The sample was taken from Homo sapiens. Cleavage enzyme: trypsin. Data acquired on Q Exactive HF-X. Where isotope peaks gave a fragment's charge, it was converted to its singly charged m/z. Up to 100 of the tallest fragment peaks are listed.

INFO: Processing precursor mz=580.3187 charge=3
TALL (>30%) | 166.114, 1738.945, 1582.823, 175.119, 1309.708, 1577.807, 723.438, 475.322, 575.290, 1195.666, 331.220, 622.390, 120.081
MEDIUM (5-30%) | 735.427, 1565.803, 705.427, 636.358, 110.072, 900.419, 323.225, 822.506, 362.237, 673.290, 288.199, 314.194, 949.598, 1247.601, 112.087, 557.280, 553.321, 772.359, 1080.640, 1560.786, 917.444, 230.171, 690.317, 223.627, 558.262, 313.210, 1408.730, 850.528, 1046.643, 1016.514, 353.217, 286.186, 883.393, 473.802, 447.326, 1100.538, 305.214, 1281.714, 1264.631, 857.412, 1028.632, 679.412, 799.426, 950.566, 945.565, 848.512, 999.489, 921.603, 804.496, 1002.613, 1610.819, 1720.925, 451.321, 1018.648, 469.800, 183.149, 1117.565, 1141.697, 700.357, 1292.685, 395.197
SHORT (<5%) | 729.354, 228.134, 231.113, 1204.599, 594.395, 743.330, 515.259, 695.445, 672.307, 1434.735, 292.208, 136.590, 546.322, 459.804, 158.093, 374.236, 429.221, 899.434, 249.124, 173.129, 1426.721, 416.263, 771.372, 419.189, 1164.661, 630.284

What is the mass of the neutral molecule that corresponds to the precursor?
Subtract 1.00728 from the m/z and multiply the result by 3: 1737.934 Da.

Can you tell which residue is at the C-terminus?
Arginine, i.e. R.

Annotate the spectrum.
112.087,imm(R-NH3)
120.081,imm(F)
158.093,y1-NH3
166.114,y2++
175.119,y1
223.627,y3++
228.134,int VQ
231.113,int FT-H2O
249.124,int FT
305.214,intact tag
313.210,y2-H2O
314.194,y2-NH3
331.220,y2
362.237,b1
395.197,y6++
429.221,y3-NH3
447.326,a2
475.322,b2
557.280,y4-H2O
558.262,y4-NH3
575.290,y4
594.395,a3
622.390,b3
672.307,y5-H2O
673.290,y5-NH3
690.317,y5
695.445,a4
705.427,b4-H2O
723.438,b4
771.372,y6-H2O
772.359,y6-NH3
804.496,b5-H2O
822.506,b5
899.434,y7-H2O
900.419,y7-NH3
917.444,y7
950.566,b6
999.489,y8-NH3
1016.514,y8
1100.538,y9-NH3
1117.565,y9
1164.661,b8
1247.601,y10-NH3
1264.631,y10
1408.730,b10
1738.945,precursor

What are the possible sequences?
[+304.2071]-GIFTVQVDEN[+0.9840]RR
Confidence: 99%

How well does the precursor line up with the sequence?
The mass error is +0.5 ppm, as the calculated m/z is 580.3184.

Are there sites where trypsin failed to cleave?
The count is 1, after R11.

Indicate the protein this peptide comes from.
Laminin subunit alpha-2 (LAMA2, P24043), residues 2633 to 2644.